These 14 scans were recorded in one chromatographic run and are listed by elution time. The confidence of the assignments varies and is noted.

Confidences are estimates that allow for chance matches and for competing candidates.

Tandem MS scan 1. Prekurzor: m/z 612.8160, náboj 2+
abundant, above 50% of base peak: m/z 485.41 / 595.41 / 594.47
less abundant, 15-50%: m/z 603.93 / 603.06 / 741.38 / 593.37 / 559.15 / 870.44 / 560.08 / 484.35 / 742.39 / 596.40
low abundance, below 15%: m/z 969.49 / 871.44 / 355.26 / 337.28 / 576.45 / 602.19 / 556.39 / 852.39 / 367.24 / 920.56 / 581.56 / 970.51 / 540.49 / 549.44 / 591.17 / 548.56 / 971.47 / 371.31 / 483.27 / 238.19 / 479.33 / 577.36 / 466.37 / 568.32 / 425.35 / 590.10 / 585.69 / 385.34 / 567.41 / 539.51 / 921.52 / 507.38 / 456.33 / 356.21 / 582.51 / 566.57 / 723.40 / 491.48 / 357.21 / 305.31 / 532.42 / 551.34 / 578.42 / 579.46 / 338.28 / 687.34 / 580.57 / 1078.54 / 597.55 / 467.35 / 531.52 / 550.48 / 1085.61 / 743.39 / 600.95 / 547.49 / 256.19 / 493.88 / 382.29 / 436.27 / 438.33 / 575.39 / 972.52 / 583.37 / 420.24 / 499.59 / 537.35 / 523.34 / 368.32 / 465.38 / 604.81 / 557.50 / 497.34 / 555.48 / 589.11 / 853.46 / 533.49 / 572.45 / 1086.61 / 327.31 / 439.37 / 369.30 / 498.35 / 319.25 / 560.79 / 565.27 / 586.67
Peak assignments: 305.31 y3, 420.24 y4, 741.38 y7, 870.44 y8, 969.49 y9, 485.41 y9++, 256.19 b2, 355.26 b3, 484.35 b4, 920.56 b8, 1078.54 b10, 723.40 y7-H2O, 852.39 y8-H2O, 238.19 b2-H2O, 337.28 b3-H2O, 466.37 b4-H2O, 327.31 a3, 456.33 a4, 603.93 p-H2O++, 742.39 y7 isotope, 871.44 y8 isotope, 921.52 b8 isotope, 970.51 y9 isotope
Rank 1: [+27.9949]-VKVEPSHDASK, 75%
Observed mass: 1223.617 Da

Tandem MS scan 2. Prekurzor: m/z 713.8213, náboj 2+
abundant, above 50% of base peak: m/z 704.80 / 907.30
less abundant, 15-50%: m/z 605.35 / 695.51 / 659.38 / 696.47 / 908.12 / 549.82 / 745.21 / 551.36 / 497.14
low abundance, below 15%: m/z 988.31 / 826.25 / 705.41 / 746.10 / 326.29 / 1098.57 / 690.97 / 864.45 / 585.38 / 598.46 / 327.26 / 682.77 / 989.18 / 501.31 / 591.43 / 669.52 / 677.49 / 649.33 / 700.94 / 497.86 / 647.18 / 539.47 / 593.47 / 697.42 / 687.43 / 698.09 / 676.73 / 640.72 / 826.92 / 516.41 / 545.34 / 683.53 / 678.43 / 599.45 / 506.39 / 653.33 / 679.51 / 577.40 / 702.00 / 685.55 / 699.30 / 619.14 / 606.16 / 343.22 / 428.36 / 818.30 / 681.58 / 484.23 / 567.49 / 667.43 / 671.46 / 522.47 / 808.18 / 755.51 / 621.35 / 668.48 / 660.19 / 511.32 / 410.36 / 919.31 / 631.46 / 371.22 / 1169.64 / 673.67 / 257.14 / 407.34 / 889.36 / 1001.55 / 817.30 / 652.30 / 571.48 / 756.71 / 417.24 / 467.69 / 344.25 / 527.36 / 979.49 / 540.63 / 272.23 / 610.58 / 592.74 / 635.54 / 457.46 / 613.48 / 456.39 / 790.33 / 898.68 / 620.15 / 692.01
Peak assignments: 591.43 y5, 864.45 y7, 1098.57 y9, 549.82 y9++, 687.43 y6-NH3, 545.34 b5-H2O, 704.80 p-H2O++
Rank 1: EQAPHC[+57.0215]IC[+71.0371]ANGR, 70%
Observed mass: 1425.628 Da

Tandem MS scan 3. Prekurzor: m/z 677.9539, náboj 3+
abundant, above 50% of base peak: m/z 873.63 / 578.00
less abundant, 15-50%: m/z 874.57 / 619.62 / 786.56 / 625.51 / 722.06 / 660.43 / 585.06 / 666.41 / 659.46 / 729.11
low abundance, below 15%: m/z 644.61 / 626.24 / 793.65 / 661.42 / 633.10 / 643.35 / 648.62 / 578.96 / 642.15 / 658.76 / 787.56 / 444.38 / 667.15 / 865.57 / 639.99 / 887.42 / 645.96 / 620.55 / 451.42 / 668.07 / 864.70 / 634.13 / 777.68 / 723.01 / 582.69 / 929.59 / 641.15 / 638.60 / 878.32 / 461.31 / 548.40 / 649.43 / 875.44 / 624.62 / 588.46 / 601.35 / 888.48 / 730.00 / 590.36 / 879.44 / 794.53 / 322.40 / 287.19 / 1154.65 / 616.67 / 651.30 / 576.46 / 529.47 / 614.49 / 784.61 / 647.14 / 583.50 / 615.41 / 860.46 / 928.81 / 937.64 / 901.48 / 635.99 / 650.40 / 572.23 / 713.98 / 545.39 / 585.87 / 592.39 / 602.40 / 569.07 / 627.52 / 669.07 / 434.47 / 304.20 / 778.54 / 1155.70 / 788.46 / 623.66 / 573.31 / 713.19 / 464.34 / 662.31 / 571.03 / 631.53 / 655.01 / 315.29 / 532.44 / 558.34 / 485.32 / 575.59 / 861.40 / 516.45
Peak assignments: 304.20 y2, 464.34 y3, 601.35 y4, 729.11 y5, 887.42 y7, 444.38 y7++, 1154.65 y10, 578.00 y10++, 642.15 y11++, 722.06 y12++, 873.63 y14++, 625.51 y15+++, 644.61 y16+++, 461.31 b4, 590.36 b5, 878.32 b7, 643.35 b12-H2O++, 786.56 y13++ or y6, 730.00 y5 isotope, 888.48 y7 isotope, 1155.70 y10 isotope
Rank 1: TGQC[+71.0371]EC[+57.0215]QPGITGQHC[+57.0215]ER, 90%
Mods: propionamide on C4, carbamidomethylation on C6 and carbamidomethylation on C15 | Molecular formula: C78H126N28O30S3 | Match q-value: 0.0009 | Observed mass: 2030.840 Da | Stretches of unproven order: P8-I10, T11-G12, E16-R17

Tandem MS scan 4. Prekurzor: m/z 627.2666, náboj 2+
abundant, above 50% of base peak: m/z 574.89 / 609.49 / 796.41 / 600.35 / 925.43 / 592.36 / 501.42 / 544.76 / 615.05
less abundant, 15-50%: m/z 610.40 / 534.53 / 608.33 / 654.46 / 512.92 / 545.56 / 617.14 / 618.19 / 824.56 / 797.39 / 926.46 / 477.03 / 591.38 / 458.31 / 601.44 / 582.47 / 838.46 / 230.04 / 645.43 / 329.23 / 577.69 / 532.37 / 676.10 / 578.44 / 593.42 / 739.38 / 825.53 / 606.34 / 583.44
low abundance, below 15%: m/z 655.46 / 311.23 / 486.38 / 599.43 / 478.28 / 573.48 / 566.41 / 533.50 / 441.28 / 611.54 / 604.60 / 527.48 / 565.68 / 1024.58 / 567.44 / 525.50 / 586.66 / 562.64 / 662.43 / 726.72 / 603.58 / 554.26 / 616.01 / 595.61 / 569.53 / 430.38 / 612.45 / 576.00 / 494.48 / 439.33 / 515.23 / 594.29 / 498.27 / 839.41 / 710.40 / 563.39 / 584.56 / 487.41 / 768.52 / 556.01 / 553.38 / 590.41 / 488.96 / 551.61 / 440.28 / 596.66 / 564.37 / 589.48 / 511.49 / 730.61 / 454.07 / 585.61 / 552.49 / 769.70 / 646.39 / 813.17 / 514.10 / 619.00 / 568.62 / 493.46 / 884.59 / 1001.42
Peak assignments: 592.36 y4, 739.38 y5, 796.41 y6, 925.43 y7, 1024.58 y8, 512.92 y8++, 230.04 b2, 329.23 b3, 458.31 b4, 515.23 b5, 662.43 b6, 311.23 b3-H2O, 441.28 b4-NH3, 498.27 b5-NH3, 618.19 p-H2O++, 593.42 y4 isotope, 797.39 y6 isotope, 926.46 y7 isotope
Rank 1: DNVEGFNC[+71.0371]ER, 75%
Observed mass: 1252.519 Da

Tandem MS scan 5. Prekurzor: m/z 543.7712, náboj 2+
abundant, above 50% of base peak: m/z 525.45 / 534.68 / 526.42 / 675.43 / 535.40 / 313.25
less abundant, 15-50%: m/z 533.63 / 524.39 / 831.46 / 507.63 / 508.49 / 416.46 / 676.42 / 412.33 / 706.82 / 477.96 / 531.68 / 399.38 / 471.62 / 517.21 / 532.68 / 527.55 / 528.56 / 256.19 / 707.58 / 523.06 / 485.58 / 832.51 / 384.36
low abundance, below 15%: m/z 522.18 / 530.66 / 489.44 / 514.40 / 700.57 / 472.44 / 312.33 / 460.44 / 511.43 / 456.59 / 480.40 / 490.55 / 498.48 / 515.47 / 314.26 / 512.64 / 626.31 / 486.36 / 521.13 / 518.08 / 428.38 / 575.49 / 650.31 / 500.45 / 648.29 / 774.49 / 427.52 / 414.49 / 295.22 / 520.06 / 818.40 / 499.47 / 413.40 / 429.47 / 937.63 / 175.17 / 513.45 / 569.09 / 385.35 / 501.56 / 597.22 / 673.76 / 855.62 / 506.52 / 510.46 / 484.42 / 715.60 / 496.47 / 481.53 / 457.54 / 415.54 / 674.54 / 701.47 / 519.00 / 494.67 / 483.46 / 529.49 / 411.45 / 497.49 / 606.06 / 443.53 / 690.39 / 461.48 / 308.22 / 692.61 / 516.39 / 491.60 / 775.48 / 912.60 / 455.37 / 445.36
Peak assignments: 175.17 y1, 312.33 y2, 399.38 y3, 675.43 y5, 774.49 y6, 831.46 y7, 416.46 y7++, 480.40 y8++, 256.19 b2, 313.25 b3, 412.33 b4, 775.48 b7, 912.60 b8, 295.22 b3-H2O or y2-NH3, 534.68 p-H2O++, 413.40 b4 isotope, 676.42 y5 isotope, 832.51 y7 isotope
Rank 1: [+27.9949]-VQGVEFSHR, 85%
Mods: formylation on the N-terminus | Molecular formula: C47H71N15O15 | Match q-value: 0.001 | Observed mass: 1085.528 Da | Stretches of unproven order: E5-F6

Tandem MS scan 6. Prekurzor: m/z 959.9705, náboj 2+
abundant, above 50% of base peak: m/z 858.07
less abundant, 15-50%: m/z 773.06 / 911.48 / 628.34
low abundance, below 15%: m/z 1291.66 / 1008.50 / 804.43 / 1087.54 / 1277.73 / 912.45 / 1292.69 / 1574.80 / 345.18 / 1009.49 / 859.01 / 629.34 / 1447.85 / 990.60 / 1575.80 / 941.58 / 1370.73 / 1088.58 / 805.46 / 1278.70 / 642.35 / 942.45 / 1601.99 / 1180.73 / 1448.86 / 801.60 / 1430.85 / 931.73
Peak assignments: 345.18 y3, 628.34 y6, 911.48 y9, 1277.73 y13, 1447.85 y15, 773.06 y16++, 858.07 y18++, 642.35 b7, 1008.50 b11, 1291.66 b14, 1574.80 b17, 990.60 b11-H2O, 1370.73 b15-H2O, 629.34 y6 isotope, 912.45 y9 isotope, 1009.49 b11 isotope, 1278.70 y13 isotope, 1292.69 b14 isotope, 1448.86 y15 isotope, 1575.80 b17 isotope
Rank 1: GFP[+15.9949]GPP[+15.9949]GPP[+15.9949]GVP[+15.9949]GLPGEP[+15.9949]GR, 70%
Observed mass: 1917.926 Da

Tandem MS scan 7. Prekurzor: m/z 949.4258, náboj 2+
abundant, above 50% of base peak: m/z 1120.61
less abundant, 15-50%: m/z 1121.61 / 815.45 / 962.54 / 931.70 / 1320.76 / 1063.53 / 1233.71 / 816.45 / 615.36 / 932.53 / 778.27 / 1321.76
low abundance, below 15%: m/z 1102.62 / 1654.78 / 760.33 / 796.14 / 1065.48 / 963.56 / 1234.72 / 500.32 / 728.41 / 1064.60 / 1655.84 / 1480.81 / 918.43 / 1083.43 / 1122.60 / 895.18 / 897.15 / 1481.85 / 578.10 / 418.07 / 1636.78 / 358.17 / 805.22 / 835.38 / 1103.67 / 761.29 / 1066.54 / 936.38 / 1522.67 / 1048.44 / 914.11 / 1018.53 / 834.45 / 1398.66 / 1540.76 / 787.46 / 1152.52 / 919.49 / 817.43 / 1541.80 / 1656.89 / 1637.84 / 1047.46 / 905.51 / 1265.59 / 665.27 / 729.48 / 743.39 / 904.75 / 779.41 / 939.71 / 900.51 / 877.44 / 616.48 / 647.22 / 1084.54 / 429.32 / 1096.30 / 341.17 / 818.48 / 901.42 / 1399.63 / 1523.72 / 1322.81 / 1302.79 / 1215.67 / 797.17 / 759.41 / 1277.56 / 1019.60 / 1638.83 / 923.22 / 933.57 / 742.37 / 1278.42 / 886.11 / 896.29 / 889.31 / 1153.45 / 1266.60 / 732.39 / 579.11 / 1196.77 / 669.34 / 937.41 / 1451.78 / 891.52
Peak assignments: none
Rank 1: unknown
Observed mass: 1896.837 Da

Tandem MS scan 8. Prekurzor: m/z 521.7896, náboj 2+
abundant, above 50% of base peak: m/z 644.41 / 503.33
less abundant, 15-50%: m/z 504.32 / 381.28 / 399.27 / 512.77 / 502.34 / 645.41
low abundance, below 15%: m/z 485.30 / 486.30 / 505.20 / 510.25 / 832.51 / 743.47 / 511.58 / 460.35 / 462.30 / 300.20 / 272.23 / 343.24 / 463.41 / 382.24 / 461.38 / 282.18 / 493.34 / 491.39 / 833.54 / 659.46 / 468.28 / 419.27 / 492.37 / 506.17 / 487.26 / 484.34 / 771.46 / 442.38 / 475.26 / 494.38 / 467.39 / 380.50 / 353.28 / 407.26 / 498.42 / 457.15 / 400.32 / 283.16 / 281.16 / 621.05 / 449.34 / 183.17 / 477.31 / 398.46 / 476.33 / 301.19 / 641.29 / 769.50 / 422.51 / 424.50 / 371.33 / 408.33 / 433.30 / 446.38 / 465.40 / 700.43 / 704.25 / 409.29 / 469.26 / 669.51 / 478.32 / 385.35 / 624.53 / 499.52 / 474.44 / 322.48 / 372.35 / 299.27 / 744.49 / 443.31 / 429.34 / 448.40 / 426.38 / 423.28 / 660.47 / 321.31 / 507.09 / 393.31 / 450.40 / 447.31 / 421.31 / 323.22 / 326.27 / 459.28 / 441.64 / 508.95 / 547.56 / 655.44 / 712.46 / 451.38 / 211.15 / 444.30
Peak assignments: 419.27 y3, 644.41 y5, 300.20 b3, 399.27 b4, 771.46 b7, 282.18 b3-H2O, 381.28 b4-H2O, 512.77 p-H2O++, 382.24 b4-H2O isotope, 400.32 b4 isotope, 645.41 y5 isotope
Rank 1: [+27.9949]-LGTVPQFPR, 85%
Mods: formylation on the N-terminus | Molecular formula: C48H75N13O13 | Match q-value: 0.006 | Observed mass: 1041.565 Da | Stretches of unproven order: L1-T3, P5-Q6, P8-R9

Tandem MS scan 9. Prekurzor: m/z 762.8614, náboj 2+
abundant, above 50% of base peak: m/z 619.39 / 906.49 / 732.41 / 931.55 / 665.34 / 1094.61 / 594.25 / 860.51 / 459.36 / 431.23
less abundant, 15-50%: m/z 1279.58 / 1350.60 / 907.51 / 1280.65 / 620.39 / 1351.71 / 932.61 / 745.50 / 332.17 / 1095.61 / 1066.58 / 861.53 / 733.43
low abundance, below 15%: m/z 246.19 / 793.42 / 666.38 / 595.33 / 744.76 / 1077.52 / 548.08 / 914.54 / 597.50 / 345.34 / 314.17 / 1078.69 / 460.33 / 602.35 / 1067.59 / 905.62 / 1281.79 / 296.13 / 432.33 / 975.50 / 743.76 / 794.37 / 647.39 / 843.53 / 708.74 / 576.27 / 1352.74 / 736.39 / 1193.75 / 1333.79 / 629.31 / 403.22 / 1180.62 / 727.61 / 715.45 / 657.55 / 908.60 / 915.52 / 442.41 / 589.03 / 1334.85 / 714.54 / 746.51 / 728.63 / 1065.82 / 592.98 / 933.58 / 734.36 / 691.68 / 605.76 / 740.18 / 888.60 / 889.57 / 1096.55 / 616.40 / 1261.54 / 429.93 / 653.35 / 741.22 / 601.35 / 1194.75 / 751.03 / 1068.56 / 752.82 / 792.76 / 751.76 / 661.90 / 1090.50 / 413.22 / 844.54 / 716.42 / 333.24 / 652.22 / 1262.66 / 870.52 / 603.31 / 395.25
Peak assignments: 246.19 y2, 345.34 y3, 459.36 y4, 619.39 y5, 732.41 y6, 860.51 y7, 931.55 y8, 1094.61 y9, 548.08 y9++, 1193.75 y10, 597.50 y10++, 332.17 b3, 431.23 b4, 594.25 b5, 665.34 b6, 793.42 b7, 906.49 b8, 1066.58 b9, 1180.62 b10, 1279.58 b11, 1350.60 b12, 601.35 y5-H2O, 602.35 y5-NH3, 715.45 y6-NH3, 843.53 y7-NH3, 914.54 y8-NH3, 1077.52 y9-NH3, 314.17 b3-H2O, 413.22 b4-H2O, 576.27 b5-H2O, 647.39 b6-H2O, 1261.54 b11-H2O, 403.22 a4, 432.33 b4 isotope, 460.33 y4 isotope, 595.33 b5 isotope, 603.31 y5-NH3 isotope, 620.39 y5 isotope, 666.38 b6 isotope, 716.42 y6-NH3 isotope, 733.43 y6 isotope, 794.37 b7 isotope, 844.54 y7-NH3 isotope, 861.53 y7 isotope, 907.51 b8 isotope, 915.52 y8-NH3 isotope, 932.61 y8 isotope, 1067.59 b9 isotope, 1078.69 y9-NH3 isotope, 1095.61 y9 isotope, 1194.75 y10 isotope, 1280.65 b11 isotope, 1351.71 b12 isotope
Rank 1: [+27.9949]-SSEVYAQLC[+57.0215]NVAR, 90%
Mods: formylation on the N-terminus and carbamidomethylation on C9 | Molecular formula: C63H101N19O23S | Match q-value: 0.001 | Observed mass: 1523.708 Da | Stretches of unproven order: S1-E3

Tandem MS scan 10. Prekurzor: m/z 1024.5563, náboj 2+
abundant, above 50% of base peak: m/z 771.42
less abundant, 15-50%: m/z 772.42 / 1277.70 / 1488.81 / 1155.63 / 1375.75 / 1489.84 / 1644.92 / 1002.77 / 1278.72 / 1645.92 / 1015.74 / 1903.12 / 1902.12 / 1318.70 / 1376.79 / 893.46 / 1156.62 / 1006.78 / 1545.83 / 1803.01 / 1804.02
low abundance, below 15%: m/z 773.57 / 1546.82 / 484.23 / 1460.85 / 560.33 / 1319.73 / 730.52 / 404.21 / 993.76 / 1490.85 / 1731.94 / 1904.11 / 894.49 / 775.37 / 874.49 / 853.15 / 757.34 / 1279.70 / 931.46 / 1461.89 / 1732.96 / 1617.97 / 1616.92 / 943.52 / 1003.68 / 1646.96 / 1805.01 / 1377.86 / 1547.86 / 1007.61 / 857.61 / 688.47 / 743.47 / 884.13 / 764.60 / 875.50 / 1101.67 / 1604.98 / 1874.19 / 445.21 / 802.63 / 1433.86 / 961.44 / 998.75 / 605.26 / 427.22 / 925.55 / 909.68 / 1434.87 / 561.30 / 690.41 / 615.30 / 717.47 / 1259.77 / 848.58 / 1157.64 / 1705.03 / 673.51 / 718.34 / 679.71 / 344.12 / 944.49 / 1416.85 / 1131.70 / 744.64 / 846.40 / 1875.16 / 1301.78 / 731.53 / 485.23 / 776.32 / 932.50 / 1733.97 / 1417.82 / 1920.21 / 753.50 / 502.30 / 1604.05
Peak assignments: 404.21 y4, 560.33 y6, 673.51 y7, 730.52 y8, 893.46 y9, 1277.70 y13, 1433.86 y14, 717.47 y14++, 1604.05 y16, 802.63 y16++, 1705.03 y17, 853.15 y17++, 909.68 y18++, 344.12 b3, 445.21 b4, 502.30 b5, 615.30 b6, 771.42 b7, 925.55 b9, 1155.63 b11, 1318.70 b12, 1375.75 b13, 1488.81 b14, 1545.83 b15, 1644.92 b16, 1731.94 b17, 1803.01 b18, 1902.12 b19, 1259.77 y13-H2O, 1416.85 y14-NH3, 427.22 b4-H2O, 484.23 b5-H2O, 753.50 b7-H2O, 1301.78 b12-NH3, 743.47 a7, 1460.85 a14, 1616.92 a16, 1015.74 p-H2O++, 485.23 b5-H2O isotope, 561.30 y6 isotope, 731.53 y8 isotope, 772.42 b7 isotope, 894.49 y9 isotope, 1156.62 b11 isotope, 1278.72 y13 isotope, 1319.73 b12 isotope, 1376.79 b13 isotope, 1417.82 y14-NH3 isotope, 1434.87 y14 isotope, 1489.84 b14 isotope, 1645.92 b16 isotope, 1732.96 b17 isotope, 1804.02 b18 isotope, 1903.12 b19 isotope
Rank 1: [+27.9949]-TTLTGLRPGTEYGIGVSAVK, 85%
Mods: formylation on the N-terminus | Molecular formula: C90H150N24O30 | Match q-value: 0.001 | Observed mass: 2047.098 Da | Stretches of unproven order: T1-T2, P8-G9, T10-E11

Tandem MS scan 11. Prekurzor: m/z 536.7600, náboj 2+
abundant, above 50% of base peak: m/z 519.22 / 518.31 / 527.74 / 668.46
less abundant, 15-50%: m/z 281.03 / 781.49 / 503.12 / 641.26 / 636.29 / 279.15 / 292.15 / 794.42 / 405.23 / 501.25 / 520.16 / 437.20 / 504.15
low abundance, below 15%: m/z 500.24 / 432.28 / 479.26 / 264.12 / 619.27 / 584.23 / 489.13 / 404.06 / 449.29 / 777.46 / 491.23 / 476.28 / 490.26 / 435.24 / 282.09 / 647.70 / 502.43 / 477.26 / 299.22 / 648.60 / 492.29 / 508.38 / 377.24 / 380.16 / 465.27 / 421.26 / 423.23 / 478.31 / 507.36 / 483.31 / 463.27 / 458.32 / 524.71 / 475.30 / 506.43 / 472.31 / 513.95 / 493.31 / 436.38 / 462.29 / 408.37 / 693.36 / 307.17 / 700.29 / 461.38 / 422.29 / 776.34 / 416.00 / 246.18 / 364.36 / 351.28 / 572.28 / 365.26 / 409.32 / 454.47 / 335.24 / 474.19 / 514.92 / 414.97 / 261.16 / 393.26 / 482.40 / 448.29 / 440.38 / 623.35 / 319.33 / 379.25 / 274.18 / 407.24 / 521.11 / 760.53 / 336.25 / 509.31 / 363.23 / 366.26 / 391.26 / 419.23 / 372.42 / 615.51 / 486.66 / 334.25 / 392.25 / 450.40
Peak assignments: 279.15 y2, 380.16 y3, 437.20 y4, 584.23 y5, 641.26 y6, 432.28 b4, 489.13 b5, 636.29 b6, 693.36 b7, 794.42 b8, 419.23 y4-H2O, 619.27 b6-NH3, 776.34 b8-H2O, 527.74 p-H2O++
Rank 1: FGNIGFGTPY, 99%
Mods: none | Molecular formula: C52H69N11O14 | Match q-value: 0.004 | Observed mass: 1071.505 Da | Cleavage: one end was not made by the enzyme | Stretches of unproven order: F1-I4, P9-Y10

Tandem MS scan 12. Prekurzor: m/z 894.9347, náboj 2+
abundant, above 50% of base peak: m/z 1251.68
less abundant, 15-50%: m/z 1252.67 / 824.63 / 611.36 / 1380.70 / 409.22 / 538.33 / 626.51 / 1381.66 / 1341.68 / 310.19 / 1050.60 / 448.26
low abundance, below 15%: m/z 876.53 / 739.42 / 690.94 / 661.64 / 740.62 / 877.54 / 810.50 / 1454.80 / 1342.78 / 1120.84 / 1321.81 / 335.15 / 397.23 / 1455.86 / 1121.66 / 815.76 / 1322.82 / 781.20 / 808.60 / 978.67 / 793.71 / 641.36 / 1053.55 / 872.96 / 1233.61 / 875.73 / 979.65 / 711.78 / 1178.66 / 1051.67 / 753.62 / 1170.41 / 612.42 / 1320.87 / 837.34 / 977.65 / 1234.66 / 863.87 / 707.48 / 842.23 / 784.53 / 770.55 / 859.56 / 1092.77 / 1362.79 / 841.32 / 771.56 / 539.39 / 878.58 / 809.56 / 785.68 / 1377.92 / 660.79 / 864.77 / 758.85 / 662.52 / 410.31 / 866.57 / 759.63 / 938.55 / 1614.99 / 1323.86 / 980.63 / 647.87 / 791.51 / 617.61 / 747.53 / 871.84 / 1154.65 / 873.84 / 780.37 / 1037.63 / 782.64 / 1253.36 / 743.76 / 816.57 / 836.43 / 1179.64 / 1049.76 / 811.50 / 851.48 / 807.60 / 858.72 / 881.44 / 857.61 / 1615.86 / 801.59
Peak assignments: 335.15 y2, 448.26 y3, 611.36 y4, 739.42 y5, 810.50 y6, 938.55 y7, 1053.55 y8, 1154.65 y9, 1251.68 y10, 626.51 y10++, 1380.70 y11, 690.94 y11++, 824.63 y14++, 310.19 b3, 409.22 b4, 538.33 b5, 851.48 b8, 1050.60 b10, 1178.66 b11, 1341.68 b12, 1454.80 b13, 1233.61 y10-H2O, 410.31 b4 isotope, 539.39 b5 isotope, 612.42 y4 isotope, 811.50 y6 isotope, 1051.67 b10 isotope, 1179.64 b11 isotope, 1252.67 y10 isotope, 1342.78 b12 isotope, 1381.66 y11 isotope, 1455.86 b13 isotope
Rank 1: [+27.9949]-LPAVEPTDQAQYLC[+57.0215]R, 90%
Mods: formylation on the N-terminus and carbamidomethylation on C14 | Molecular formula: C77H121N21O26S | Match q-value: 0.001 | Observed mass: 1787.855 Da | Stretches of unproven order: P2-A3, C14-R15

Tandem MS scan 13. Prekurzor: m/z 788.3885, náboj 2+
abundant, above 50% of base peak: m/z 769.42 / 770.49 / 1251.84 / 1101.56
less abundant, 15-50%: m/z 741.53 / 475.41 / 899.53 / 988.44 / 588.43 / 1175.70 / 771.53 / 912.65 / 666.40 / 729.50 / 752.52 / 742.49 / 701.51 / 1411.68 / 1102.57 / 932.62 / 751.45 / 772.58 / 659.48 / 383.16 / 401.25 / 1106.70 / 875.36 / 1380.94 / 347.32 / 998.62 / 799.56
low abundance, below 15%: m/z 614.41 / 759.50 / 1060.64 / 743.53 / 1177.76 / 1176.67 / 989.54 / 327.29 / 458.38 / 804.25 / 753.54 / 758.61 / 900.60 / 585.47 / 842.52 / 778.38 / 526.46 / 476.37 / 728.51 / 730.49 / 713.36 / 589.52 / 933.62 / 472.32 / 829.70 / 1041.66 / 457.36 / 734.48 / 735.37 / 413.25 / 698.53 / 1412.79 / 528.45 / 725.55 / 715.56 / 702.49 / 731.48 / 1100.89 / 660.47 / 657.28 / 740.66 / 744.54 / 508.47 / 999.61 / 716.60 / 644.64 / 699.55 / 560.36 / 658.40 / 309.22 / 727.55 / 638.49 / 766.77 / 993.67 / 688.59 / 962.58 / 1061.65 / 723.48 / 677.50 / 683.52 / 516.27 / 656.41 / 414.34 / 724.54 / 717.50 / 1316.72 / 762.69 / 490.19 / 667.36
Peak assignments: 347.32 y3, 475.41 y4, 588.43 y5, 701.51 y6, 772.58 y7, 932.62 y8, 1060.64 y9, 1175.70 y10, 688.59 y12++, 401.25 b4, 516.27 b5, 804.25 b7, 875.36 b8, 988.44 b9, 1101.56 b10, 1316.72 b12, 457.36 y4-H2O, 458.38 y4-NH3, 683.52 y6-H2O, 383.16 b4-H2O, 1411.68 b13-H2O, 476.37 y4 isotope, 589.52 y5 isotope, 702.49 y6 isotope, 933.62 y8 isotope, 989.54 b9 isotope, 1061.65 y9 isotope, 1102.57 b10 isotope, 1176.67 y10 isotope, 1412.79 b13-H2O isotope
Rank 1: [+27.9949]-GDSIDQC[+57.0215]ALIQSIK, 90%
Mods: formylation on the N-terminus and carbamidomethylation on C7 | Molecular formula: C65H110N18O25S | Observed mass: 1574.762 Da | Stretches of unproven order: G1-D2, S3-I4, I13-K14

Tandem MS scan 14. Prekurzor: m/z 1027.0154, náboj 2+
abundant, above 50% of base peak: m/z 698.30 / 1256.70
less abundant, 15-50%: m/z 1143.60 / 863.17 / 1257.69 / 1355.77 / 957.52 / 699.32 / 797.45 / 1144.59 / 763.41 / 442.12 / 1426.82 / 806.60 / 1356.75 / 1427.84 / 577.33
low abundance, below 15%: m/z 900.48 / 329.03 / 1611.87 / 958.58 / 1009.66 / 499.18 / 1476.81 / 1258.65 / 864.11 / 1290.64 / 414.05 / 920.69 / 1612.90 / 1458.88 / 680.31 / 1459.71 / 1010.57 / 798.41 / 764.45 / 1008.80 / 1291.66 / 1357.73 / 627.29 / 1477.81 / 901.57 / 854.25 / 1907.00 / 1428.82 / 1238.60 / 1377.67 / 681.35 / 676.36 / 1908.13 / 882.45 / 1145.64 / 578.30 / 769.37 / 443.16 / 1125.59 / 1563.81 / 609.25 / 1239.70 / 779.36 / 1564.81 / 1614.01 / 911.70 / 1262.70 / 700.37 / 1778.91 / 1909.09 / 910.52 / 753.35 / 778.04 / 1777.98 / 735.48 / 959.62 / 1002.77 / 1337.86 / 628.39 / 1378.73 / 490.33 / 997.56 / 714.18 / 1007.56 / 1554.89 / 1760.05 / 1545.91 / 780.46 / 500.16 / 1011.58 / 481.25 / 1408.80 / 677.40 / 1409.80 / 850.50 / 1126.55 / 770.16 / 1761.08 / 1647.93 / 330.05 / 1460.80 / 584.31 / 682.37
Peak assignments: 490.33 y4, 577.33 y5, 676.36 y6, 763.41 y7, 900.48 y8, 957.52 y9, 1143.60 y11, 1256.70 y12, 1355.77 y13, 1426.82 y14, 1554.89 y15, 778.04 y15++, 1611.87 y16, 806.60 y16++, 863.17 y17++, 920.69 y18++, 329.03 b3, 442.12 b4, 499.18 b5, 627.29 b6, 698.30 b7, 797.45 b8, 910.52 b9, 1290.64 b13, 1377.67 b14, 1476.81 b15, 1563.81 b16, 1777.98 b18, 1907.00 b19, 1238.60 y12-H2O, 1408.80 y14-H2O, 481.25 b5-H2O, 609.25 b6-H2O, 680.31 b7-H2O, 779.36 b8-H2O, 1007.56 b10-H2O, 769.37 a8, 443.16 b4 isotope, 500.16 b5 isotope, 578.30 y5 isotope, 628.39 b6 isotope, 677.40 y6 isotope, 699.32 b7 isotope, 764.45 y7 isotope, 798.41 b8 isotope, 901.57 y8 isotope, 958.58 y9 isotope, 1144.59 y11 isotope, 1257.69 y12 isotope, 1291.66 b13 isotope, 1356.75 y13 isotope, 1378.73 b14 isotope, 1427.84 y14 isotope, 1477.81 b15 isotope, 1564.81 b16 isotope, 1612.90 y16 isotope, 1778.91 b18 isotope, 1908.13 b19 isotope
Rank 1: [+27.9949]-GQDLGQAVLDAGHSVSTLEK, 85%
Mods: formylation on the N-terminus | Molecular formula: C86H141N25O33 | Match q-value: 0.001 | Observed mass: 2052.016 Da | Stretches of unproven order: G1-Q2, D10-A11, T17-L18

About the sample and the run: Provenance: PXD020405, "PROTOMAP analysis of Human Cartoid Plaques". Sample organism: Homo sapiens. The sample: material: carotid atherosclerotic plaque tissue; clinical group: carotid atherosclerosis; method: SDS-PAGE in-gel tryptic digest, label-free LC-MS/MS; fraction: gel band 1. Digestion: trypsin. Fragmentation type: CID. Fragment m/z values are accurate only to about 0.5.